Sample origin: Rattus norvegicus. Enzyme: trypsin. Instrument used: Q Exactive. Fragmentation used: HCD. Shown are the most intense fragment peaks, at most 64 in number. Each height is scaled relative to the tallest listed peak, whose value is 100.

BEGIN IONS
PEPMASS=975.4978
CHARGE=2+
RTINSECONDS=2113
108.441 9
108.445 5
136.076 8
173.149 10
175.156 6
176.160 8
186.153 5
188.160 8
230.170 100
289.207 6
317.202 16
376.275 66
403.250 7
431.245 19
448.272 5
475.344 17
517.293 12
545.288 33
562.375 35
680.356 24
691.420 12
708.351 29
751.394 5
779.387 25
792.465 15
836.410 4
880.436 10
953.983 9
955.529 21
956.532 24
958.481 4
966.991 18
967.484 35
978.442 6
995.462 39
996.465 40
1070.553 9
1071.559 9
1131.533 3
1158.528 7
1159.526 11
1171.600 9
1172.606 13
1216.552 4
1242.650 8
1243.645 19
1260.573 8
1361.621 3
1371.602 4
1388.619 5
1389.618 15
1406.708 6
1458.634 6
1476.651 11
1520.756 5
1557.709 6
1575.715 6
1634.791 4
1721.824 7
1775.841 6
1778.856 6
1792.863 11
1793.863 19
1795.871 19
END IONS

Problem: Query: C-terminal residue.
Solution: Lysine [K].

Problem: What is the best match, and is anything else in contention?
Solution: [TMT6plex]-SNNYATDYTESVK[TMT6plex]
Certainty: very strong, 99%

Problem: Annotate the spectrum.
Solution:
| m/z | ion |
|---|---|
| 230.170 | intact tag |
| 376.275 | y1 |
| 996.465 | b7 isotope |
| 995.462 | b7 |
| 562.375 | y3 |
| 967.484 | precursor-NH3^2 isotope |
| 545.288 | b3 |
| 708.351 | b4 |
| 779.387 | b5 |
| 956.532 | y6 isotope |
| 680.356 | a4 |
| 955.529 | y6 |
| 431.245 | b2 |
| 966.991 | precursor-NH3^2 |
| 475.344 | y2 |
| 317.202 | b1 |
| 792.465 | y5 |
| 517.293 | a3 |
| 691.420 | y4 |
| 880.436 | b6 |
| 1071.559 | y7 isotope |
| 1171.600 | y8 |
| 1070.553 | y7 |
| 136.076 | immonium Y |
| 1242.650 | y9 |
| 403.250 | a2 |
| 1158.528 | b8 |
| 1458.634 | b11-NH3 |
| 978.442 | b7-NH3 |
| 289.207 | a1 |
| 751.394 | a5 |
| 1388.619 | b10 |